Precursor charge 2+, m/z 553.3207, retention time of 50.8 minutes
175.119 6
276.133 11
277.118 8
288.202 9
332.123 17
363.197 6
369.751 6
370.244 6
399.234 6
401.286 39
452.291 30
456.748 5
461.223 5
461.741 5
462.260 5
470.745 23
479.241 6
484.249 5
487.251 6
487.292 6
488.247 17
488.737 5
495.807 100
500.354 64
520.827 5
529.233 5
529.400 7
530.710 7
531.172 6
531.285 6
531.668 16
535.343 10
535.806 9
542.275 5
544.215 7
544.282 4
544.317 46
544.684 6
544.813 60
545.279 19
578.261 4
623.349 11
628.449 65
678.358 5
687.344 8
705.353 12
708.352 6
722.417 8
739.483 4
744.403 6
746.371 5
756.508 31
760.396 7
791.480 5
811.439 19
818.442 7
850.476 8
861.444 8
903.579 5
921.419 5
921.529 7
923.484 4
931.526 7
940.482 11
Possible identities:
1) DSFQKVILR [50%]
2) DSFQKVLLR [50%]
Peak annotations for the leading candidate:
175.119  y1
276.133  FQ internal
288.202  y2
332.123  b3-H2O
370.244  y6-NH3^2+
401.286  y3
452.291  y7^2+
487.292  y8-NH3^2+
495.807  y8^2+
500.354  y4
544.317  precursor-H2O^2+
544.813  precursor-NH3^2+
628.449  y5
687.344  b6-H2O
705.353  b6
739.483  y6-NH3
756.508  y6
818.442  b7
903.579  y7
931.526  b8

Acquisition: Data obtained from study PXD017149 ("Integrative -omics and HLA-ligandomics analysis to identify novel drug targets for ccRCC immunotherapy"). The sample was prepared from Homo sapiens. Recorded for this sample: material: tumor tissue; clinical group: clear cell renal cell carcinoma; extract: HLA class I peptides (W6/32 immunoprecipitation). These are peptides measured without any protease digest. Instrument: LTQ Orbitrap, CID.